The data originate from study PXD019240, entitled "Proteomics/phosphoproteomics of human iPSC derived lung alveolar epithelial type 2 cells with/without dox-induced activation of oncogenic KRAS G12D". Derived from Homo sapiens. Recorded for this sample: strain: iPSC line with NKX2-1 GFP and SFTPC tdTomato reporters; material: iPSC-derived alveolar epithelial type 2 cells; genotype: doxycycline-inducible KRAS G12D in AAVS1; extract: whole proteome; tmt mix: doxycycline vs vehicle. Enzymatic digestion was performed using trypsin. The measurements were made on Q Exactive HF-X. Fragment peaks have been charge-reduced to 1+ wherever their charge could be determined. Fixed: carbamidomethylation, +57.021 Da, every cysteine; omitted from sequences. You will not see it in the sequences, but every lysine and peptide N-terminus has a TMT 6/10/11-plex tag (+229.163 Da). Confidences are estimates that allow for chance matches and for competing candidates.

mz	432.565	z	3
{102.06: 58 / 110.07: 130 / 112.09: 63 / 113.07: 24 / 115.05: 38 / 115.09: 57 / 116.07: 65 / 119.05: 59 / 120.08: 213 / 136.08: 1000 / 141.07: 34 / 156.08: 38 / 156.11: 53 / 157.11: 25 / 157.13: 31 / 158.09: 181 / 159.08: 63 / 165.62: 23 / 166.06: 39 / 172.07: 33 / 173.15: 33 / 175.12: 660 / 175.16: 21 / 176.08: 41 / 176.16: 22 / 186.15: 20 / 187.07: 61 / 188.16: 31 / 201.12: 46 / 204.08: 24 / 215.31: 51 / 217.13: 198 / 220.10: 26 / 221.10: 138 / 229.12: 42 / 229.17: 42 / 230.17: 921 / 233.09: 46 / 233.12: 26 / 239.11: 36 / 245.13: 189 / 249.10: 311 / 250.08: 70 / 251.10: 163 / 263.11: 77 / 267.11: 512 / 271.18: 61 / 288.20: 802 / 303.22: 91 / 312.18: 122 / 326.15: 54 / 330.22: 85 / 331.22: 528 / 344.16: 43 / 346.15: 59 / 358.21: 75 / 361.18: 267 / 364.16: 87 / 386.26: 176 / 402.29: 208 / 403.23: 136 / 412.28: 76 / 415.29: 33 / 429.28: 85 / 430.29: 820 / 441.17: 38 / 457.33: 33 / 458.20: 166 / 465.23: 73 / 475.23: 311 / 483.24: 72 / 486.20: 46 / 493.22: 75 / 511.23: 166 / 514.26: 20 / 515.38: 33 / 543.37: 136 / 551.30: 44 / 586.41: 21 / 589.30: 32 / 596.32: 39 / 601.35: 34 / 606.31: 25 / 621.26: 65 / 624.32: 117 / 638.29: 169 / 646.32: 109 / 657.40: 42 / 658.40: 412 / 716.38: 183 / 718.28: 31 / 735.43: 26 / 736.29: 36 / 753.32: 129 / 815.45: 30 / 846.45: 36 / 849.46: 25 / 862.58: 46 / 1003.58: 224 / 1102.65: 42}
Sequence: TVIDYNGER
Conf.: confident, 99%
Competing matches: n/a
Mods: only the fixed ones
Explained intensity: 52%
Bonds covered: 7 of 8
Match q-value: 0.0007
Order not shown by the fragments: G7-E8
Ions assigned: y1 175.12; y3 361.18; y4 475.23; y5 638.29; y6 753.32; y8++ 483.24; b1 331.22; b2 430.29; b3 543.37; b4 658.40; y1-H2O 157.11; y1-NH3 158.09; y3-NH3 344.16; y4-NH3 458.20; y5-NH3 621.26; y6-NH3 736.29; b2-H2O 412.28; a1 303.22; a2 402.29; a3 515.38; int. GE-CO 159.08; int. NG 172.07; int. GE 187.07; int. ID-CO 201.12; int. ID 229.12; immonium E 102.06; immonium R-NH3 112.09; immonium Y 136.08; cleaved tag 230.17